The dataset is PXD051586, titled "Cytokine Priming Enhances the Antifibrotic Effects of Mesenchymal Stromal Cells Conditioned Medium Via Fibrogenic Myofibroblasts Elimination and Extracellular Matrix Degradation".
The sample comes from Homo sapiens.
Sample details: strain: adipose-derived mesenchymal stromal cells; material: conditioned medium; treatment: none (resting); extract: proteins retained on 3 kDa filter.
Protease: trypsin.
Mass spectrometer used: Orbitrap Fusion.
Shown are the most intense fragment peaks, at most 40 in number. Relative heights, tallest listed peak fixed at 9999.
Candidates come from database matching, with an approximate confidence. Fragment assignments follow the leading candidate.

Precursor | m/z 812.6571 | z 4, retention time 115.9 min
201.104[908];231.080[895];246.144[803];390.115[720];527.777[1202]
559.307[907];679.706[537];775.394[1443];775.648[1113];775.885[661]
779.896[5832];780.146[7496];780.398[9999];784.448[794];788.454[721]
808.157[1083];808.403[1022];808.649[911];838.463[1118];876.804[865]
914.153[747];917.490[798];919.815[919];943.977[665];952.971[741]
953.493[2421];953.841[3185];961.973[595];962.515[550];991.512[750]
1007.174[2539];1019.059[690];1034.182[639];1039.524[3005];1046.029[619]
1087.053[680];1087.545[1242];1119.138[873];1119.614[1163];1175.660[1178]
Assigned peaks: y(5) at 559.31 | y(7) at 788.45 | y(8) at 917.49 | y(9)++ at 527.78 | y(16)++ at 962.52 | y(17)++ at 1019.06 | y(17)+++ at 679.71 | y(20)++ at 1175.66 | y(21)+++ at 838.46 | y(22)+++ at 876.80 | y(23)+++ at 919.82 | y(24)+++ at 953.49 | y(25)+++ at 1007.17 | y(26)+++ at 1039.52 | y(26)++++ at 779.90 | b(3) at 390.12 | a(2) at 201.10 | parent-H2O++++ at 808.16 | parent-NH3++++ at 808.40 | y(26)++++ isotope at 780.15 | y(26)++++ 2nd isotope at 780.40 | parent-NH3++++ isotope at 808.65
Likeliest peptide: MPC(+58.01)TEDYLSLILNRLC(+58.01)VLHEKTPVSEK
Match confidence: almost certain, 99%
PTMs: carboxymethylation on C3 and carboxymethylation on C16
Elemental formula: C141H231N35O46S3
Monoisotopic mass: 3246.5975 Da
Share of listed intensity explained: 72%
Protein: Albumin (ALB, P02769)
Organism: Bos taurus
Observed mass: 3246.599 Da
Stretches of unproven order: L8-L10, L12-L18, K21-T22, P23-K27